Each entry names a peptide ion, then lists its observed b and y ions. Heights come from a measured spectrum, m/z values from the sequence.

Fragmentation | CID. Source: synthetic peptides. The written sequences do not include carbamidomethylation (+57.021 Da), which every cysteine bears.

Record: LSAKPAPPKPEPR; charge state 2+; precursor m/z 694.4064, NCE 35
mz 272.160; intensity 0.20; ann b3 / mz 272.172; intensity 0.20; ann y2 / mz 333.203; intensity 0.01; ann b7^2+ / mz 400.255; intensity 0.05; ann b4 / mz 401.214; intensity 0.01; ann y3 / mz 410.737; intensity 0.08; ann y7^2+ / mz 494.782; intensity 0.02; ann y9^2+ / mz 497.308; intensity 0.03; ann b5 / mz 498.267; intensity 0.07; ann y4 / mz 558.824; intensity 0.04; ann b11^2+
mz 558.830; intensity 0.04; ann y10^2+ / mz 568.345; intensity 0.10; ann b6 / mz 594.348; intensity 0.05; ann y11^2+ / mz 626.362; intensity 0.02; ann y5 / mz 637.864; intensity 0.02; ann y12^2+ / mz 665.398; intensity 0.02; ann b7 / mz 723.415; intensity 0.02; ann y6 / mz 762.451; intensity 0.01; ann b8 / mz 820.468; intensity 0.32; ann y7 / mz 890.546; intensity 0.04; ann b9
mz 891.505; intensity 0.07; ann y8 / mz 987.599; intensity 0.01; ann b10 / mz 988.557; intensity 1.00; ann y9 / mz 1116.641; intensity 0.31; ann b11 / mz 1116.652; intensity 0.31; ann y10 / mz 1187.690; intensity 0.01; ann y11 / mz 1213.694; intensity 0.01; ann b12

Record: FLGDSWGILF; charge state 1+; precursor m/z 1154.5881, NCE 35
mz 392.254; intensity 0.01; ann y3 / mz 433.208; intensity 0.07; ann b4 / mz 449.276; intensity 0.02; ann y4 / mz 520.240; intensity 0.02; ann b5 / mz 635.355; intensity 0.06; ann y5 / mz 706.320; intensity 0.07; ann b6 / mz 722.387; intensity 0.06; ann y6 / mz 763.341; intensity 0.11; ann b7 / mz 837.414; intensity 0.01; ann y7 / mz 876.425; intensity 0.55; ann b8
mz 894.436; intensity 0.02; ann y8 / mz 989.509; intensity 1.00; ann b9 / mz 1007.520; intensity 0.13; ann y9

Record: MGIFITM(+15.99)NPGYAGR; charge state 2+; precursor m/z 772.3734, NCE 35
mz 232.140; intensity 0.04; ann y2 / mz 302.153; intensity 0.09; ann b3 / mz 303.178; intensity 0.13; ann y3 / mz 441.200; intensity 0.02; ann y8^2+ / mz 449.222; intensity 0.14; ann b4 / mz 466.241; intensity 0.08; ann y4 / mz 491.724; intensity 0.05; ann y9^2+ / mz 523.262; intensity 0.06; ann y5 / mz 548.266; intensity 0.02; ann y10^2+ / mz 562.306; intensity 0.14; ann b5
mz 620.315; intensity 0.58; ann y6 / mz 621.800; intensity 0.32; ann y11^2+ / mz 663.353; intensity 0.05; ann b6 / mz 678.342; intensity 0.07; ann y12^2+ / mz 706.853; intensity 0.03; ann y13^2+ / mz 734.358; intensity 0.38; ann y7 / mz 810.389; intensity 0.11; ann b7 / mz 881.393; intensity 0.26; ann y8 / mz 924.432; intensity 0.17; ann b8 / mz 982.441; intensity 1.00; ann y9
mz 1021.485; intensity 0.02; ann b9 / mz 1078.506; intensity 0.04; ann b10 / mz 1095.525; intensity 0.31; ann y10 / mz 1241.569; intensity 0.12; ann b11 / mz 1242.594; intensity 0.21; ann y11 / mz 1312.606; intensity 0.09; ann b12 / mz 1355.678; intensity 0.01; ann y12 / mz 1369.628; intensity 0.02; ann b13 / mz 1412.699; intensity 0.01; ann y13

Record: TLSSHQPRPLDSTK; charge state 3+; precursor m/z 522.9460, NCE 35
mz 147.113; intensity 0.01; ann y1 / mz 168.100; intensity 0.01; ann y3^2+ / mz 215.139; intensity 0.05; ann b2 / mz 248.160; intensity 0.01; ann y2 / mz 282.155; intensity 0.01; ann y5^2+ / mz 302.171; intensity 0.01; ann b3 / mz 327.664; intensity 0.01; ann b6^2+ / mz 335.193; intensity 0.06; ann y3 / mz 376.190; intensity 0.01; ann b7^2+ / mz 389.203; intensity 0.01; ann b4
mz 408.732; intensity 0.01; ann y7^2+ / mz 450.219; intensity 0.01; ann y4 / mz 454.241; intensity 0.01; ann b8^2+ / mz 457.259; intensity 0.03; ann y8^2+ / mz 502.767; intensity 0.01; ann b9^2+ / mz 521.288; intensity 0.01; ann y9^2+ / mz 526.262; intensity 0.01; ann b5 / mz 559.309; intensity 0.01; ann b10^2+ / mz 563.304; intensity 0.01; ann y5 / mz 589.817; intensity 0.05; ann y10^2+
mz 616.823; intensity 0.07; ann b11^2+ / mz 633.333; intensity 0.05; ann y11^2+ / mz 654.321; intensity 0.01; ann b6 / mz 660.339; intensity 0.02; ann b12^2+ / mz 660.356; intensity 0.02; ann y6 / mz 676.849; intensity 1.00; ann y12^2+ / mz 710.863; intensity 0.03; ann b13^2+ / mz 733.392; intensity 0.04; ann y13^2+ / mz 751.373; intensity 0.01; ann b7 / mz 816.457; intensity 0.01; ann y7
mz 907.474; intensity 0.01; ann b8 / mz 913.510; intensity 0.01; ann y8 / mz 1041.569; intensity 0.01; ann y9 / mz 1178.628; intensity 0.01; ann y10 / mz 1319.670; intensity 0.01; ann b12

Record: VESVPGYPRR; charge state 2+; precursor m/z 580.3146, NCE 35
mz 175.119; intensity 0.05; ann y1 / mz 229.118; intensity 0.14; ann b2 / mz 316.150; intensity 0.14; ann b3 / mz 324.682; intensity 0.01; ann y5^2+ / mz 331.220; intensity 0.01; ann y2 / mz 373.209; intensity 0.72; ann y6^2+ / mz 415.219; intensity 0.01; ann b4 / mz 422.743; intensity 0.10; ann y7^2+ / mz 428.273; intensity 0.11; ann y3 / mz 466.259; intensity 1.00; ann y8^2+
mz 493.259; intensity 0.01; ann b9^2+ / mz 512.271; intensity 0.01; ann b5 / mz 530.780; intensity 0.07; ann y9^2+ / mz 569.293; intensity 0.01; ann b6 / mz 591.336; intensity 0.02; ann y4 / mz 648.358; intensity 0.05; ann y5 / mz 732.356; intensity 0.01; ann b7 / mz 745.410; intensity 0.66; ann y6 / mz 829.409; intensity 0.01; ann b8 / mz 844.479; intensity 0.01; ann y7
mz 931.511; intensity 0.05; ann y8 / mz 985.510; intensity 0.14; ann b9 / mz 1060.553; intensity 0.01; ann y9

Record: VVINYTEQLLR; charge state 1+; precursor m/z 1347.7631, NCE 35
mz 401.287; intensity 0.05; ann y3 / mz 426.271; intensity 0.01; ann b4 / mz 529.346; intensity 1.00; ann y4 / mz 589.334; intensity 0.21; ann b5 / mz 658.388; intensity 0.18; ann y5 / mz 690.382; intensity 0.10; ann b6 / mz 759.436; intensity 0.15; ann y6 / mz 819.425; intensity 0.18; ann b7 / mz 922.499; intensity 0.44; ann y7 / mz 947.483; intensity 0.37; ann b8
mz 1036.542; intensity 0.21; ann y8 / mz 1060.567; intensity 0.43; ann b9 / mz 1149.626; intensity 0.20; ann y9 / mz 1173.651; intensity 0.10; ann b10 / mz 1248.695; intensity 0.04; ann y10

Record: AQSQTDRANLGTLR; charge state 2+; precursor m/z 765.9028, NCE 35
mz 287.135; intensity 0.01; ann b3 / mz 288.203; intensity 0.03; ann y2 / mz 389.251; intensity 0.03; ann y3 / mz 394.188; intensity 0.01; ann b7^2+ / mz 415.194; intensity 0.02; ann b4 / mz 446.272; intensity 0.11; ann y4 / mz 450.772; intensity 1.00; ann y8^2+ / mz 486.728; intensity 0.01; ann b9^2+ / mz 508.286; intensity 0.04; ann y9^2+ / mz 516.241; intensity 0.01; ann b5
mz 543.270; intensity 0.02; ann b10^2+ / mz 558.810; intensity 0.02; ann y10^2+ / mz 559.356; intensity 0.11; ann y5 / mz 571.781; intensity 0.01; ann b11^2+ / mz 622.839; intensity 0.04; ann y11^2+ / mz 631.268; intensity 0.07; ann b6 / mz 666.355; intensity 0.14; ann y12^2+ / mz 673.399; intensity 0.14; ann y6 / mz 730.384; intensity 0.06; ann y13^2+ / mz 744.436; intensity 0.80; ann y7
mz 787.369; intensity 0.08; ann b7 / mz 858.406; intensity 0.05; ann b8 / mz 900.537; intensity 0.16; ann y8 / mz 972.449; intensity 0.11; ann b9 / mz 1015.564; intensity 0.01; ann y9 / mz 1085.533; intensity 0.13; ann b10 / mz 1116.612; intensity 0.01; ann y10 / mz 1142.555; intensity 0.06; ann b11 / mz 1243.603; intensity 0.08; ann b12 / mz 1244.671; intensity 0.03; ann y11
mz 1331.703; intensity 0.01; ann y12 / mz 1356.687; intensity 0.20; ann b13

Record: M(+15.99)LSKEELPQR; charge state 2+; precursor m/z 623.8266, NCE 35
mz 175.119; intensity 0.01; ann y1 / mz 261.127; intensity 0.24; ann b2 / mz 303.152; intensity 0.03; ann b5^2+ / mz 303.178; intensity 0.03; ann y2 / mz 321.682; intensity 0.01; ann y5^2+ / mz 348.159; intensity 0.13; ann b3 / mz 386.203; intensity 0.01; ann y6^2+ / mz 400.230; intensity 0.88; ann y3 / mz 424.215; intensity 0.01; ann b7^2+ / mz 450.251; intensity 0.12; ann y7^2+
mz 472.742; intensity 0.01; ann b8^2+ / mz 476.254; intensity 0.05; ann b4 / mz 493.767; intensity 0.47; ann y8^2+ / mz 513.314; intensity 0.67; ann y4 / mz 550.309; intensity 0.09; ann y9^2+ / mz 605.296; intensity 0.27; ann b5 / mz 642.357; intensity 0.52; ann y5 / mz 734.339; intensity 0.26; ann b6 / mz 771.400; intensity 1.00; ann y6 / mz 847.423; intensity 0.33; ann b7
mz 899.495; intensity 0.41; ann y7 / mz 944.476; intensity 0.01; ann b8 / mz 986.527; intensity 0.60; ann y8 / mz 1072.534; intensity 0.05; ann b9 / mz 1099.611; intensity 0.03; ann y9

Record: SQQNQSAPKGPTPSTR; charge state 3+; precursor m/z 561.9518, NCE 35
mz 175.119; intensity 0.01; ann y1 / mz 182.103; intensity 0.01; ann y3^2+ / mz 216.098; intensity 0.08; ann b2 / mz 230.629; intensity 0.01; ann y4^2+ / mz 276.167; intensity 0.01; ann y2 / mz 281.153; intensity 0.01; ann y5^2+ / mz 329.680; intensity 0.01; ann y6^2+ / mz 344.156; intensity 0.02; ann b3 / mz 358.190; intensity 0.01; ann y7^2+ / mz 363.199; intensity 0.01; ann y3
mz 422.238; intensity 0.02; ann y8^2+ / mz 458.199; intensity 0.01; ann b4 / mz 460.251; intensity 0.02; ann y4 / mz 470.764; intensity 0.21; ann y9^2+ / mz 485.241; intensity 0.01; ann b9^2+ / mz 506.283; intensity 0.11; ann y10^2+ / mz 513.752; intensity 0.01; ann b10^2+ / mz 549.799; intensity 0.11; ann y11^2+ / mz 586.258; intensity 0.02; ann b5 / mz 612.802; intensity 0.01; ann b12^2+
mz 613.828; intensity 0.05; ann y12^2+ / mz 658.352; intensity 0.02; ann y6 / mz 670.849; intensity 0.19; ann y13^2+ / mz 673.290; intensity 0.02; ann b6 / mz 715.373; intensity 0.04; ann y7 / mz 734.879; intensity 1.00; ann y14^2+ / mz 744.327; intensity 0.03; ann b7 / mz 755.368; intensity 0.01; ann b15^2+ / mz 798.908; intensity 0.01; ann y15^2+ / mz 841.380; intensity 0.01; ann b8
mz 843.468; intensity 0.01; ann y8 / mz 940.521; intensity 0.01; ann y9 / mz 969.475; intensity 0.01; ann b9 / mz 1011.558; intensity 0.01; ann y10 / mz 1026.496; intensity 0.01; ann b10 / mz 1098.590; intensity 0.01; ann y11 / mz 1123.549; intensity 0.01; ann b11 / mz 1224.597; intensity 0.01; ann b12 / mz 1226.649; intensity 0.01; ann y12

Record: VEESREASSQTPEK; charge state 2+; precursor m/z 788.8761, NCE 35
mz 229.118; intensity 0.01; ann b2 / mz 276.155; intensity 0.03; ann y2 / mz 358.161; intensity 0.01; ann b3 / mz 373.208; intensity 0.61; ann y3 / mz 401.190; intensity 0.01; ann b7^2+ / mz 444.707; intensity 0.01; ann b8^2+ / mz 445.193; intensity 0.01; ann b4 / mz 474.256; intensity 0.16; ann y4 / mz 488.733; intensity 0.01; ann y9^2+ / mz 552.252; intensity 0.01; ann b10^2+
mz 566.783; intensity 0.02; ann y10^2+ / mz 601.294; intensity 0.11; ann b5 / mz 602.314; intensity 0.07; ann y5 / mz 602.776; intensity 0.07; ann b11^2+ / mz 610.299; intensity 0.55; ann y11^2+ / mz 651.302; intensity 0.01; ann b12^2+ / mz 674.821; intensity 0.48; ann y12^2+ / mz 689.346; intensity 0.11; ann y6 / mz 715.823; intensity 0.03; ann b13^2+ / mz 730.337; intensity 0.13; ann b6
mz 739.342; intensity 0.05; ann y13^2+ / mz 776.378; intensity 0.12; ann y7 / mz 801.374; intensity 0.12; ann b7 / mz 847.416; intensity 0.15; ann y8 / mz 888.406; intensity 0.13; ann b8 / mz 975.438; intensity 0.10; ann b9 / mz 976.458; intensity 0.14; ann y9 / mz 1103.496; intensity 0.33; ann b10 / mz 1132.559; intensity 0.02; ann y10 / mz 1204.544; intensity 1.00; ann b11
mz 1219.591; intensity 0.02; ann y11 / mz 1348.634; intensity 0.02; ann y12 / mz 1430.639; intensity 0.18; ann b13

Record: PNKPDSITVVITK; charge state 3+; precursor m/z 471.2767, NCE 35
mz 124.584; intensity 0.01; ann y2^2+ / mz 147.113; intensity 0.04; ann y1 / mz 170.603; intensity 0.01; ann b3^2+ / mz 181.126; intensity 0.01; ann y3^2+ / mz 212.103; intensity 0.07; ann b2 / mz 219.129; intensity 0.02; ann b4^2+ / mz 248.160; intensity 0.09; ann y2 / mz 276.642; intensity 0.21; ann b5^2+ / mz 280.194; intensity 0.02; ann y5^2+ / mz 320.158; intensity 0.03; ann b6^2+
mz 330.718; intensity 0.07; ann y6^2+ / mz 340.198; intensity 0.09; ann b3 / mz 361.245; intensity 0.15; ann y3 / mz 376.701; intensity 0.16; ann b7^2+ / mz 387.260; intensity 0.04; ann y7^2+ / mz 427.224; intensity 0.10; ann b8^2+ / mz 437.251; intensity 0.04; ann b4 / mz 460.313; intensity 0.45; ann y4 / mz 476.759; intensity 0.03; ann b9^2+ / mz 488.290; intensity 0.01; ann y9^2+
mz 526.293; intensity 0.04; ann b10^2+ / mz 536.816; intensity 0.03; ann y10^2+ / mz 552.278; intensity 0.18; ann b5 / mz 559.381; intensity 0.39; ann y5 / mz 582.835; intensity 0.02; ann b11^2+ / mz 600.864; intensity 0.13; ann y11^2+ / mz 633.359; intensity 0.04; ann b12^2+ / mz 639.310; intensity 0.07; ann b6 / mz 657.885; intensity 0.28; ann y12^2+ / mz 660.429; intensity 1.00; ann y6
mz 752.394; intensity 0.11; ann b7 / mz 773.513; intensity 0.05; ann y7 / mz 853.441; intensity 0.03; ann b8 / mz 860.545; intensity 0.09; ann y8 / mz 952.510; intensity 0.01; ann b9 / mz 975.572; intensity 0.01; ann y9 / mz 1051.578; intensity 0.02; ann b10 / mz 1072.625; intensity 0.04; ann y10 / mz 1164.662; intensity 0.01; ann b11

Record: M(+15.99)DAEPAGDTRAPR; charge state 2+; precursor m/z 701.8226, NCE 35
mz 263.070; intensity 0.03; ann b2 / mz 272.172; intensity 0.03; ann y2 / mz 334.107; intensity 0.02; ann b3 / mz 343.209; intensity 0.03; ann y3 / mz 358.196; intensity 0.01; ann y6^2+ / mz 386.707; intensity 0.01; ann y7^2+ / mz 422.225; intensity 0.01; ann y8^2+ / mz 463.149; intensity 0.07; ann b4 / mz 470.752; intensity 0.38; ann y9^2+ / mz 499.310; intensity 0.01; ann y4
mz 530.722; intensity 0.01; ann b10^2+ / mz 535.273; intensity 0.02; ann y10^2+ / mz 560.202; intensity 0.01; ann b5 / mz 570.791; intensity 1.00; ann y11^2+ / mz 600.358; intensity 0.41; ann y5 / mz 614.767; intensity 0.01; ann b12^2+ / mz 628.305; intensity 0.03; ann y12^2+ / mz 631.239; intensity 0.01; ann b6 / mz 688.261; intensity 0.01; ann b7 / mz 715.385; intensity 0.01; ann y6
mz 772.406; intensity 0.01; ann y7 / mz 803.288; intensity 0.11; ann b8 / mz 843.443; intensity 0.01; ann y8 / mz 904.335; intensity 0.01; ann b9 / mz 940.496; intensity 0.04; ann y9 / mz 1060.436; intensity 0.02; ann b10 / mz 1069.538; intensity 0.01; ann y10 / mz 1131.474; intensity 0.02; ann b11 / mz 1140.576; intensity 0.01; ann y11 / mz 1228.526; intensity 0.01; ann b12
mz 1255.603; intensity 0.01; ann y12

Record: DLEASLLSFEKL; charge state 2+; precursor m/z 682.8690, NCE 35
mz 229.118; intensity 0.10; ann b2 / mz 260.197; intensity 0.20; ann y2 / mz 358.161; intensity 0.13; ann b3 / mz 389.239; intensity 0.06; ann y3 / mz 425.258; intensity 0.01; ann y7^2+ / mz 429.198; intensity 0.20; ann b4 / mz 468.774; intensity 0.01; ann y8^2+ / mz 516.230; intensity 0.17; ann b5 / mz 536.308; intensity 0.37; ann y4 / mz 568.814; intensity 0.10; ann y10^2+
mz 617.322; intensity 0.67; ann b11^2+ / mz 623.340; intensity 0.77; ann y5 / mz 625.356; intensity 0.06; ann y11^2+ / mz 629.314; intensity 0.33; ann b6 / mz 736.424; intensity 0.34; ann y6 / mz 742.398; intensity 1.00; ann b7 / mz 829.430; intensity 0.33; ann b8 / mz 849.508; intensity 0.16; ann y7 / mz 936.540; intensity 0.32; ann y8 / mz 976.499; intensity 0.07; ann b9
mz 1007.577; intensity 0.27; ann y9 / mz 1105.541; intensity 0.78; ann b10 / mz 1136.620; intensity 0.20; ann y10 / mz 1233.636; intensity 0.26; ann b11 / mz 1249.704; intensity 0.01; ann y11